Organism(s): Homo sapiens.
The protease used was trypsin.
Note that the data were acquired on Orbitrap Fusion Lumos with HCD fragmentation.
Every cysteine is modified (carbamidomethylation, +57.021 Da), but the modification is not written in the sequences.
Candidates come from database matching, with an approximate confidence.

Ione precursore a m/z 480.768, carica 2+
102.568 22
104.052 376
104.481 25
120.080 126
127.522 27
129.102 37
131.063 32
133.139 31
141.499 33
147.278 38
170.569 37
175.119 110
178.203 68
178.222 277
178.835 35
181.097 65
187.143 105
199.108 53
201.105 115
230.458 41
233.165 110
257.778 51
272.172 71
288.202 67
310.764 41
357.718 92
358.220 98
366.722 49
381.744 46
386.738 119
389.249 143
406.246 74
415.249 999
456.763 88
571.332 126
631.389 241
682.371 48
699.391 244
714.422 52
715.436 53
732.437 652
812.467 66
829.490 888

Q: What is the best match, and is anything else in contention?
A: MPTK(+114.04)TLR
Chance of being right: 99%
Lower-ranked matches: none

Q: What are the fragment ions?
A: y(6)^2 415.25; y(6) 829.49; y(5) 732.44; M immonium 104.05; y(4) 631.39; y(3) 389.25; a(2) 201.11; y(1) 175.12; y(5)-18^2 357.72; y(6)-18^2 406.25; y(2) 288.20; y(6)-17 812.47; PT-18 internal 181.10; PT internal 199.11; y(5)-18 714.42; y(5)^2 366.72

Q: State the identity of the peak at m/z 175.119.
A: m/z 175.119 = y(1); the last residue (R), charge 1+.